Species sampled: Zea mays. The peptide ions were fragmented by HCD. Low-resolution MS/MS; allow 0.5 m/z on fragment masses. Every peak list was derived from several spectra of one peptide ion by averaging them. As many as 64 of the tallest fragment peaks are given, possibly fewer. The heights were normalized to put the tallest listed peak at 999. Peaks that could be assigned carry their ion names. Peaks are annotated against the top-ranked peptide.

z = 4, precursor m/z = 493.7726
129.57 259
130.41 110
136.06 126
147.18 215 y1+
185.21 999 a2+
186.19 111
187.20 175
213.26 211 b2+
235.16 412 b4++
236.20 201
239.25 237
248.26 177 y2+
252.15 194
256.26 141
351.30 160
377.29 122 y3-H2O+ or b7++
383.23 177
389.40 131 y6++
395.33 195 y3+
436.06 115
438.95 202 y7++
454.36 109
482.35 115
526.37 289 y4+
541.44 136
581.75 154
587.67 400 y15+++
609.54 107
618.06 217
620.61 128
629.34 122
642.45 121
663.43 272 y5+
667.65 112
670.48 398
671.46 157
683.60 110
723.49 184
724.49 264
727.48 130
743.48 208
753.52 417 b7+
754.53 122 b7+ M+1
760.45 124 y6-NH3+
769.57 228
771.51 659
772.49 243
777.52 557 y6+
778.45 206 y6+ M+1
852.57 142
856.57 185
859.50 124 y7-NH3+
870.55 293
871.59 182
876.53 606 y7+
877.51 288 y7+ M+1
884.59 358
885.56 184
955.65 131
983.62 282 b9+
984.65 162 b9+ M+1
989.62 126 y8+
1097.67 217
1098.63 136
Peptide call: LVVRPTSETIVNHMFTK (high, 99%)
PTMs: none
Chemical formula: C88H146N24O25S
Bonds covered: 11 of 16
Order taken from the database: L1-V2, V3-R4, P5-S7, E8-T9